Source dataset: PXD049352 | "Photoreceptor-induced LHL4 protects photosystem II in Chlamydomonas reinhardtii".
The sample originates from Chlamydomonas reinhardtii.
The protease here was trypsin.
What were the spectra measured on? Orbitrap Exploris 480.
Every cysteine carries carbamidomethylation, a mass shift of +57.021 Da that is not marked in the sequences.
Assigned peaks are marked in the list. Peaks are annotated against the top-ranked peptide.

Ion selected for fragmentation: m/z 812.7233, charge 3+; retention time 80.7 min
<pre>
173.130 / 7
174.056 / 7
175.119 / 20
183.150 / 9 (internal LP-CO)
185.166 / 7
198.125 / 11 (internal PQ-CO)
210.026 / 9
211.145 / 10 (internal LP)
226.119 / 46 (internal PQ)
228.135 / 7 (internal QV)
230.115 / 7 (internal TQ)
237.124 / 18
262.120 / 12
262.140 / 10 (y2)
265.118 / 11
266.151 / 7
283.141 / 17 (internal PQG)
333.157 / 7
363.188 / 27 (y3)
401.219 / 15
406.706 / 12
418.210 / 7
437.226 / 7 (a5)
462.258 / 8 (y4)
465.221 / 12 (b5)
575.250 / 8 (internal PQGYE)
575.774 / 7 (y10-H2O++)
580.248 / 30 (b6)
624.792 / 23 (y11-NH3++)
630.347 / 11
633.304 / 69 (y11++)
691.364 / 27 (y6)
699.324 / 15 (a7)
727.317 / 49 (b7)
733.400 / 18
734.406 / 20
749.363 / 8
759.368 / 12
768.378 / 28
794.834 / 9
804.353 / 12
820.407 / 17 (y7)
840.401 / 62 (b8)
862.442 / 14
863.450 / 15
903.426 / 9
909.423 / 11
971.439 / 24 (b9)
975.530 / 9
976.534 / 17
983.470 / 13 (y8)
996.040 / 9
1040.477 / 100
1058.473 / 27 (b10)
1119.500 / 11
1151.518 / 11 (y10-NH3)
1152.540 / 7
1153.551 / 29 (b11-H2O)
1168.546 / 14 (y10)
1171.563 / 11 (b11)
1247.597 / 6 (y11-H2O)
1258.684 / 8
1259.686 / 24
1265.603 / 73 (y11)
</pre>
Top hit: AANAHDFIMSLPQGYETQVTDK, 99%
Mods: none | Chemical formula: C106H162N28O36S | Calculated mass: 2435.1427 Da | Share of listed intensity explained: 58% | Bonds covered: 14 of 21 | Protein: Uncharacterized protein (CHLRE_16g692300v5, A0A2K3CSH8) | Position in protein: 477-498 | Neutral mass: 2435.148 Da